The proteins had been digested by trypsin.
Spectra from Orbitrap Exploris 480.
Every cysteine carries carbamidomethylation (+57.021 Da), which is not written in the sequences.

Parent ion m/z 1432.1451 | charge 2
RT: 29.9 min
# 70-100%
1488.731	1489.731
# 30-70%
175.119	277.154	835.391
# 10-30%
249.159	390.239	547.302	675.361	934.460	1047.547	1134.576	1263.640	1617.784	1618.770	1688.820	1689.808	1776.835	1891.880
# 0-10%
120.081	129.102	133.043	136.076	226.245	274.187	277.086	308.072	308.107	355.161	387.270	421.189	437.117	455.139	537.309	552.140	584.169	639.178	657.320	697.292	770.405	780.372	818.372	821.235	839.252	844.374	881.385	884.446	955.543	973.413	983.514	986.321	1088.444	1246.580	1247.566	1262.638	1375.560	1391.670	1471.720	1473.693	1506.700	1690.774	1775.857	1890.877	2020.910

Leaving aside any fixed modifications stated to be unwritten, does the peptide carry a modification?
Yes. To be listed: oxidation on M6 and deamidation on N8.

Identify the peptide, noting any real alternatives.
- YLLFCM[Oxidation]EN[Deamidated]SAEPEQSLVCQCLVR, firm

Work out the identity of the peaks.
y(12) isotope 1489.731, y(12) 1488.731, y(6) 835.391, b(2) 277.154, y(1) 175.119, b(3) 390.239, y(7) 934.460, y(9) 1134.576, a(2) 249.159, y(4) 547.302, y(8) 1047.547, y(16) isotope 1891.880, y(5) 675.361, y(10) isotope 1263.640, y(14) 1688.820, y(13) 1617.784, imm Y 136.076, y(10) 1262.638, CM[Oxidation]E internal 437.117, y(2) 274.187, y(15) 1775.857, y(3) 387.270, y(16) 1890.877, CM[Oxidation] internal 308.072, LFC internal 421.189, y(12)-NH3 1471.720, FC internal 308.107, b(7) 973.413, b(11) 1375.560, CM[Oxidation]EN[Deamidated] internal 552.140, FCM[Oxidation] internal 455.139, imm F 120.081, b(4) 537.309, M[Oxidation]E internal 277.086, PEQ internal 355.161, b(6) 844.374, imm C(cam) 133.043, b(8) 1088.444, y(6)-NH3 818.372, b(6)-CH4SO 780.372, y(11) 1391.670

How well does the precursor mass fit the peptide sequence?
Theoretical m/z = 1432.1421, thus error = +2.1 ppm.

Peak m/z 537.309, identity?
m/z 537.309 is assigned as b(4), that is, the first 4 residues (YLLF), charge 1+.